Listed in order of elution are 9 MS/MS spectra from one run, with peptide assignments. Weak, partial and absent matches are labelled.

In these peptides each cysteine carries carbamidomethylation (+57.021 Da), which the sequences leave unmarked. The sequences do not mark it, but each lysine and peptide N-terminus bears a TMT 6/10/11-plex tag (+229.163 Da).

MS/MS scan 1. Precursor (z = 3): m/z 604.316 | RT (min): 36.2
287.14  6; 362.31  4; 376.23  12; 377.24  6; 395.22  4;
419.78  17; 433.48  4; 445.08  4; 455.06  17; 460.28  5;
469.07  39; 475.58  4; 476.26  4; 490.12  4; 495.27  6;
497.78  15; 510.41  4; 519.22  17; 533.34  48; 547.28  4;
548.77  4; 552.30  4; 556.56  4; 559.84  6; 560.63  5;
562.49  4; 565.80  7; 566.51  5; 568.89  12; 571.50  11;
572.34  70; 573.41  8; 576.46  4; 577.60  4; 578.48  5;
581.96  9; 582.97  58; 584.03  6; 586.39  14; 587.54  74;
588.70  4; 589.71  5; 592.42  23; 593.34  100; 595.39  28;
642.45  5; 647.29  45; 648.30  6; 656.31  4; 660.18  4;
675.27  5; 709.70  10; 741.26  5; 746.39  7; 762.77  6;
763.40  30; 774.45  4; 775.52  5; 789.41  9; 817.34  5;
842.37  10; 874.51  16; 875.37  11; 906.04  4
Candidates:
- QHLDDVGAVPM[+15.9949]VER - near certain, 99%
Assignments: b9++ = 582.97, b8++ = 533.34, y5 = 647.29, b6++ = 469.07, b5++ = 419.78, y8 = 874.51, b7++ = 497.78, y8 isotope = 875.37, y6 = 746.39, b2 = 495.27, y5 isotope = 648.30, y7 = 817.34

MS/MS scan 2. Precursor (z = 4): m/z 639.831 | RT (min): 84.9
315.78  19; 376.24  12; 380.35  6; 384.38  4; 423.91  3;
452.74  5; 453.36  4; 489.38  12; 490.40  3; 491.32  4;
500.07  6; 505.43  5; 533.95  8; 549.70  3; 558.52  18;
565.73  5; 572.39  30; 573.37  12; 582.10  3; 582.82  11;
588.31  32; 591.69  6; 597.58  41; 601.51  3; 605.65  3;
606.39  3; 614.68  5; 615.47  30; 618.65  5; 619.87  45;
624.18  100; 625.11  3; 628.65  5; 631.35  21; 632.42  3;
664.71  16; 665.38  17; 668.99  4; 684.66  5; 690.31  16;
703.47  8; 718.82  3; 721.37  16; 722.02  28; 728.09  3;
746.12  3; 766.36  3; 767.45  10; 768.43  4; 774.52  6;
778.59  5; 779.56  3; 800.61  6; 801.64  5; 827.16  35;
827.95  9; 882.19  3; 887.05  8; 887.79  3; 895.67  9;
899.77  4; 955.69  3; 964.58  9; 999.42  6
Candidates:
- REDESYGYVLPNHMM[+15.9949]LK - toss-up, 55%
- REDESYGYVLPNHM[+15.9949]MLK - toss-up, 40%
These differ only in where the modification sits.
Assignments for the leading candidate: b13+++ = 597.58, b12++ = 827.16, b3++ = 315.78, y7++ = 558.52, b15+++ = 690.31, b10++ = 721.37, y9++ or b9++ = 664.71, y2 = 489.38, y1 = 376.24, y4 = 767.45, b13++ = 895.67, y11++ = 774.52, y4 isotope = 768.43, y2 isotope = 490.40, y10++ = 746.12

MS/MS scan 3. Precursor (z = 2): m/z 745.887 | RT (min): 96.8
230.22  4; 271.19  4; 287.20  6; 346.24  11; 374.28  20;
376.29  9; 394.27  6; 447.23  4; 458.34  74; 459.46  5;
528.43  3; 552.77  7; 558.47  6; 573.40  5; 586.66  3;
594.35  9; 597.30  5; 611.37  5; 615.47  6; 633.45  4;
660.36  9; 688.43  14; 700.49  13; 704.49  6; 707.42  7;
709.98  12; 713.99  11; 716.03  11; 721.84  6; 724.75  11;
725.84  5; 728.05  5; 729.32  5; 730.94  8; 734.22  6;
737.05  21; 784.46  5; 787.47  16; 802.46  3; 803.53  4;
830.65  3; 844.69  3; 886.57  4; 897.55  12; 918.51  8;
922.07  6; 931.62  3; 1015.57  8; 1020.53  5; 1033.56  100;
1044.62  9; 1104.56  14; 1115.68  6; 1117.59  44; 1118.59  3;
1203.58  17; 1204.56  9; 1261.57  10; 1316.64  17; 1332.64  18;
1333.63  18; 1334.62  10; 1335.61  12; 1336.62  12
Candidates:
- GSPGCVMDAVLR - near certain, 99%
Assignments: b8 = 1033.56, y4 = 458.34, y10 = 1117.59, parent-H2O++ = 737.05, b2 = 374.28, b11 = 1316.64, b10 = 1203.58, b6 = 787.47, b5 = 688.43, b9 = 1104.56, a2 = 346.24, a5 = 660.36, b8-H2O = 1015.57, b7 = 918.51, y6 = 704.49, b1 = 287.20, y4 isotope = 459.46, y9 = 1020.53, y5 = 573.40, y7 = 803.53, y2-NH3 = 271.19, y10 isotope = 1118.59, b4 = 528.43

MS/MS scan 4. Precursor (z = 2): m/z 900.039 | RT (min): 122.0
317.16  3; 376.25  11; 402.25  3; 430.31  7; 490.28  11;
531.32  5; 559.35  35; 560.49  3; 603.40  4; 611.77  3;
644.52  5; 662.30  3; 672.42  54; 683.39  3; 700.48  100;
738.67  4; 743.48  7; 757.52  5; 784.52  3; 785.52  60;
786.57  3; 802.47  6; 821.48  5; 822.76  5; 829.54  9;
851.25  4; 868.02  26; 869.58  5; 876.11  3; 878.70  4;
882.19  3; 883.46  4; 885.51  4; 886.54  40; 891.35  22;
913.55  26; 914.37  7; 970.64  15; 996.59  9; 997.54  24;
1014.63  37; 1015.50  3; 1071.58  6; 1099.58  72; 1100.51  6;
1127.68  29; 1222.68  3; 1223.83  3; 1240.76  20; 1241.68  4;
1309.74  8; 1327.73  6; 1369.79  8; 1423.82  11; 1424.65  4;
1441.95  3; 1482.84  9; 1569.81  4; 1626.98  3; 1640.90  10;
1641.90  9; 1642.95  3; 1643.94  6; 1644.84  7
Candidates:
- SLELIQGEPLNK - near certain, 99%
Assignments: y4 = 700.48, b8 = 1099.58, b5 = 785.52, b4 = 672.42, y6 = 886.54, y7 = 1014.63, b3 = 559.35, y8 = 1127.68, b6 = 913.55, y7-NH3 = 997.54, parent-H2O++ = 891.35, y9 = 1240.76, b7 = 970.64, b11 = 1423.82, y2 = 490.28, y1 = 376.25, y5 = 829.54, y11 = 1482.84, y7-H2O = 996.59, y10 = 1369.79, b10 = 1309.74, b6 isotope = 914.37, b2 = 430.31, b8 isotope = 1100.51, a8 = 1071.58, y6-NH3 = 869.58, a5 = 757.52, a3 = 531.32, a4 = 644.52, b11 isotope = 1424.65, y3 = 603.40, y9 isotope = 1241.68, a6 = 885.51, a2 = 402.25, b1 = 317.16, y9-NH3 = 1223.83, y4-NH3 = 683.39, b3 isotope = 560.49, b5 isotope = 786.57, y9-H2O = 1222.68, y7 isotope = 1015.50

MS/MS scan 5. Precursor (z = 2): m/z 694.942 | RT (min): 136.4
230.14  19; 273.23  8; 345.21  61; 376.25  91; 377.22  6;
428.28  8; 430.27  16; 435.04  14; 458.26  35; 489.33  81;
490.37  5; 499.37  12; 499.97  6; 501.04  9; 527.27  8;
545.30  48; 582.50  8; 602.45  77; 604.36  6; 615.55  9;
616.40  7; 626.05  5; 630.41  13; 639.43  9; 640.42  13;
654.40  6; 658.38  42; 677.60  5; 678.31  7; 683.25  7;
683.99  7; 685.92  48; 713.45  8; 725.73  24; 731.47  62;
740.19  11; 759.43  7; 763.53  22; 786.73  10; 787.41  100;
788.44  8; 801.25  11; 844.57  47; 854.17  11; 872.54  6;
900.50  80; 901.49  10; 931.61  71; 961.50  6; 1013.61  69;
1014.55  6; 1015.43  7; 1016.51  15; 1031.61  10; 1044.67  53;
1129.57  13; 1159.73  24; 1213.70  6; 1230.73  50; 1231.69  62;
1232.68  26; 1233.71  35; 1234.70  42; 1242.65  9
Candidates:
- DLSLEIIK - near certain, 99%
Assignments: b5 = 787.41, y1 = 376.25, y2 = 489.33, b6 = 900.50, y3 = 602.45, y6 = 931.61, b7 = 1013.61, y4 = 731.47, b1 = 345.21, y7 = 1044.67, b3 = 545.30, parent-H2O++ = 685.92, y5 = 844.57, b4 = 658.38, b2 = 458.26, a2 = 430.27, a4 = 630.41, b4-H2O = 640.42, b6 isotope = 901.49, y4-H2O = 713.45, b5 isotope = 788.44, b3-H2O = 527.27, a5 = 759.43, b7 isotope = 1014.55, a6 = 872.54, y1 isotope = 377.22, y2 isotope = 490.37

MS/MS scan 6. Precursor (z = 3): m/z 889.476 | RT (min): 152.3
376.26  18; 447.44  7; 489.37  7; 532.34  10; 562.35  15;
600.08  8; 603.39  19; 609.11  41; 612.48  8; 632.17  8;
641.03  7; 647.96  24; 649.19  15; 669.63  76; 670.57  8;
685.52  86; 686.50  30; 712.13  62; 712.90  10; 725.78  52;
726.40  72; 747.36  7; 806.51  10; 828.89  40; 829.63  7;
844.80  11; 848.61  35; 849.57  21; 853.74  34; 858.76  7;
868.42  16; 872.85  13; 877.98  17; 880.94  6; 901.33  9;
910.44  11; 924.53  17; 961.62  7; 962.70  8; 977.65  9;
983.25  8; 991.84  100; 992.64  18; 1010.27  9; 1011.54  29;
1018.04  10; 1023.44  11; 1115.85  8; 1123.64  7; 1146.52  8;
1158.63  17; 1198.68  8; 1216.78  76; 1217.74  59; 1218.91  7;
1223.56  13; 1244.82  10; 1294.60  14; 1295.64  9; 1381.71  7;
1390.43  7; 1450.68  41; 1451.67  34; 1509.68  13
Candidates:
- CHNYLESM[+15.9949]GLPGTLYPVIK - near certain, 99%
Assignments: b15++ = 991.84, y4 = 685.52, y9 = 1216.78, b9++ = 669.63, y9 isotope = 1217.74, b10++ = 725.78, b10 = 1450.68, y9++ = 609.11, y5 = 848.61, b13++ = 853.74, b10 isotope = 1451.67, y4 isotope = 686.50, y5 isotope = 849.57, y1 = 376.26, b14++ = 910.44, y7++ = 532.34, y9-H2O++ = 600.08, y6 = 961.62, b8++ = 641.03, y2 = 489.37

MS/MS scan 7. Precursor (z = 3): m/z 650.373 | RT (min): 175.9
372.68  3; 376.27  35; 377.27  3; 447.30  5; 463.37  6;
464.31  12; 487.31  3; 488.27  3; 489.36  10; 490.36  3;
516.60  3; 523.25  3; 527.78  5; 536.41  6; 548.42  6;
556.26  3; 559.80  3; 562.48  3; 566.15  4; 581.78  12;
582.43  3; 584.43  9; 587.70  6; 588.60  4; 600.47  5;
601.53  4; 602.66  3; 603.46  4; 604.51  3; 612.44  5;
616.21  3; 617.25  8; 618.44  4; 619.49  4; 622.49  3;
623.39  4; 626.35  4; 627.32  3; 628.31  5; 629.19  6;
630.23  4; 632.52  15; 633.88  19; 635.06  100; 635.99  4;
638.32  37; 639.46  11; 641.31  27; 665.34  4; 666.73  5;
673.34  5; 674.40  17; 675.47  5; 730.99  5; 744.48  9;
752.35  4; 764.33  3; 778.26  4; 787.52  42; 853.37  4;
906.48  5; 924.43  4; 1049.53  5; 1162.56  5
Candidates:
- LM[+15.9949]VEESDLLGQLK - near certain, 99%
Assignments: y5 = 787.52, b9++ = 638.32, y1 = 376.27, y4 = 674.40, b8++ = 581.78, y2 = 489.36, y3 = 617.25, b8 = 1162.56, y4 isotope = 675.47, b7 = 1049.53, y3 isotope = 618.44, y1 isotope = 377.27

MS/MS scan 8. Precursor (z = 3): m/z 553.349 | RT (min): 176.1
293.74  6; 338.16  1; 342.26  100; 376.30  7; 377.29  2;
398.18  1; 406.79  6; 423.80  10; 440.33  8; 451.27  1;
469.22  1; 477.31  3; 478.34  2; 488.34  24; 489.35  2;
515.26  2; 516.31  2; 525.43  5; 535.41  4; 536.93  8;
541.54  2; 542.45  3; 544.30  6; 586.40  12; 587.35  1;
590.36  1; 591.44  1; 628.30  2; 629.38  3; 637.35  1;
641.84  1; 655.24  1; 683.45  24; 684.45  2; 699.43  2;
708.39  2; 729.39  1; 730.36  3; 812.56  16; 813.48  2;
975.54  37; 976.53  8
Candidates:
- LNEILYPPLK - near certain, 99%
Assignments: y4++ = 342.26, b6 = 975.54, y4 = 683.45, b6++ = 488.34, b5 = 812.56, y3 = 586.40, y5++ = 423.80, b6 isotope = 976.53, b7++ or y7++ = 536.93, b2-NH3 = 440.33, y1 = 376.30, b5++ = 406.79, b5 isotope = 813.48, y4 isotope = 684.45, y1 isotope = 377.29, y3 isotope = 587.35

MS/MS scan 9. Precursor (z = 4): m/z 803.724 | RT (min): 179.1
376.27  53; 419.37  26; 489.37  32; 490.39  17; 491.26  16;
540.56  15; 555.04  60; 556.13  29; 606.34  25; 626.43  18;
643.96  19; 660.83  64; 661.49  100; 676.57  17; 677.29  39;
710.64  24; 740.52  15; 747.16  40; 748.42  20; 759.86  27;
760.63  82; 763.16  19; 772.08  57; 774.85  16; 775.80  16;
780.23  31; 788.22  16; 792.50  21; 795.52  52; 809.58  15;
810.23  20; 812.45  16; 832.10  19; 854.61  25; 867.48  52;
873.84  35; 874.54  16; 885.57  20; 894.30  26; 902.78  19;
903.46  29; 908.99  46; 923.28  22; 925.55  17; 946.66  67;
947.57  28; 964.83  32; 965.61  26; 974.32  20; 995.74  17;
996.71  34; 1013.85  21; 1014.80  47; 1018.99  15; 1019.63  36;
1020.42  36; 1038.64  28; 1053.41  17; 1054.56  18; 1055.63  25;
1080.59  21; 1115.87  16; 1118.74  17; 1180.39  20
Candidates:
- FSTSVKPDVVVQVTVLAENNHIK - near certain, 99%
Assignments: y15++ = 946.66, b8++ = 660.83, b6++ = 555.04, y1 = 376.27, b12++ = 873.84, y2 = 489.37, b10++ = 759.86, y5 = 854.61, b9++ = 710.64, b13++ = 923.28, y7 = 1054.56, y3 = 626.43, b11++ = 809.58, y4 = 740.52

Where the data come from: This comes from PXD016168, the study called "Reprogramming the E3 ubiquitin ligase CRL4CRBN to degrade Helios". The sample was obtained from Homo sapiens. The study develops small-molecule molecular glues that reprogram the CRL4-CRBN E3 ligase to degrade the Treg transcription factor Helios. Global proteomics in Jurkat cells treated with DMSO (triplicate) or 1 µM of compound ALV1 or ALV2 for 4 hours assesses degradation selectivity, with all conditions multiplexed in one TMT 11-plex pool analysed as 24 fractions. The sample: run type: fraction series; strain: Jurkat; material: cells; health: T-cell acute lymphoblastic leukemia cell line; time: 4 hours; tmt channels: vehicle (DMSO) x3, ALV1 1 µM, ALV2 1 µM; fraction: 3. Digestion: trypsin. Spectra from Orbitrap Fusion Lumos, fragmentation method CID. The fragment scans are low resolution (about ±0.5 m/z).